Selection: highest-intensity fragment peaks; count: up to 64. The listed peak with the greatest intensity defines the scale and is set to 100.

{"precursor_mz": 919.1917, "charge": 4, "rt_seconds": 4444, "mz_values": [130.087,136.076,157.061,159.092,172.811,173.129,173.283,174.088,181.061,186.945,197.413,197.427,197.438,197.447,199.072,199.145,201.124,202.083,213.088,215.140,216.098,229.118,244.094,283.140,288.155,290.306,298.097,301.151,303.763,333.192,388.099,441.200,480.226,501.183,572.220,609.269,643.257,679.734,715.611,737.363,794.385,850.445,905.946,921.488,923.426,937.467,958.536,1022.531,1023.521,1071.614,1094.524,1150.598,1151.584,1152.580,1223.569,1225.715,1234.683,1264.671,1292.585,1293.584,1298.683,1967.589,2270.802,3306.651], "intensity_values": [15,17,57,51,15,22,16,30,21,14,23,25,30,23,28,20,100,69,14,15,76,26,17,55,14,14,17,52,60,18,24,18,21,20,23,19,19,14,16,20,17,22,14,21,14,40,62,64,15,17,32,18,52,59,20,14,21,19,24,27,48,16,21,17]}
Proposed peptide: NSVNELSHNVESISQSSSSNFQYITALKEM(ox)WK - 0.90
Modified residues: oxidation on M30
Theoretical neutral mass: 3672.7366 Da
Precursor neutral mass: 3672.738 Da
Assignments: y2 = 333.192, y3 = 480.226, y4 = 609.269, y5 = 737.363, y6 = 850.445, y7 = 921.488, y8 = 1022.531, y10 = 1298.683, b2 = 202.083, b3 = 301.151, b10 = 1094.524, b11 = 1223.569, y1-17 = 130.087, y8-64 = 958.536, y9-64 = 1071.614, y10-64 = 1234.683, b3-18 = 283.140, b12-18 = 1292.585, b12-17 = 1293.584, a2 = 174.088, int(SIS) = 288.155, imm Y = 136.076, imm W = 159.092

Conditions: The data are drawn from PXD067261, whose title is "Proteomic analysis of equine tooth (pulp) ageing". The sample was prepared from Equus caballus. Proteins were digested with trypsin. The mass spectrometer was Q Exactive HF.